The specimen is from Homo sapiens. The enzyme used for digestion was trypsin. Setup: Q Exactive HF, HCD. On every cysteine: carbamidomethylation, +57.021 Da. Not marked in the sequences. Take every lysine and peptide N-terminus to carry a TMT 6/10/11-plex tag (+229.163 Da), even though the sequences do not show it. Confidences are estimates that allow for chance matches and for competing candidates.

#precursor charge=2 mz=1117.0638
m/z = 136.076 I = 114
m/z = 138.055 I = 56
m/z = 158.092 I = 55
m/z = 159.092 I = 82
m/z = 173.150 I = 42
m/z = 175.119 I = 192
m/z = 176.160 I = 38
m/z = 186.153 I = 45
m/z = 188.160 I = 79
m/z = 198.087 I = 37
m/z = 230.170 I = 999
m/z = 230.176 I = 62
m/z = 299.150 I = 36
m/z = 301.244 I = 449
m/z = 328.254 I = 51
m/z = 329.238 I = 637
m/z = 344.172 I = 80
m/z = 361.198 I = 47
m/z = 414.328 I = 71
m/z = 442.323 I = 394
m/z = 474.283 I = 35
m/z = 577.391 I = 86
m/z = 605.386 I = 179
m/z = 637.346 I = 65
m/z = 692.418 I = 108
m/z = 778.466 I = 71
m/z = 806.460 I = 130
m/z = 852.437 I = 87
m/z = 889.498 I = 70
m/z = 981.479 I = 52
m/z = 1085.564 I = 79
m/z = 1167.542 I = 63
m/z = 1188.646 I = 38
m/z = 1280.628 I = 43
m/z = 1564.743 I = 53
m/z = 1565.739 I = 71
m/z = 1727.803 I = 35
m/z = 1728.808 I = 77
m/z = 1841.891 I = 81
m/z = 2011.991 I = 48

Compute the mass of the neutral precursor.
Multiplying (m/z − 1.00728) by 2 gives a neutral mass of 2232.113 Da.

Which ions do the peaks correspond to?
y1+ at 175.119; y2+ at 361.198; y3+ at 474.283; y4+ at 637.346; y6+ at 852.437; y7+ at 981.479; y9+ at 1167.542; y10+ at 1280.628; b1+ at 329.238; b2+ at 442.323; b3+ at 605.386; b4+ at 692.418; b5+ at 806.460; y1-NH3+ at 158.092; y2-NH3+ at 344.172; y13-CH4SO+ at 1564.743; y14-CH4SO+ at 1727.803; b6-CH4SO+ at 889.498; b9-CH4SO+ at 1188.646; a1+ at 301.244; a2+ at 414.328; a3+ at 577.391; a5+ at 778.466; imm. Y at 136.076; imm. W at 159.092; cleaved tag at 230.170; y13-CH4SO+ isotope at 1565.739

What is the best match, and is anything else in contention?
VLYSNM[Oxidation]LGEENTYLWR
How sure: firm

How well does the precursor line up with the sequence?
The calculated m/z is 1117.0617, so the error is +1.9 ppm.

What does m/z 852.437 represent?
Identity of m/z 852.437: y6+ - the last 6 residues (NTYLWR), charge 1+.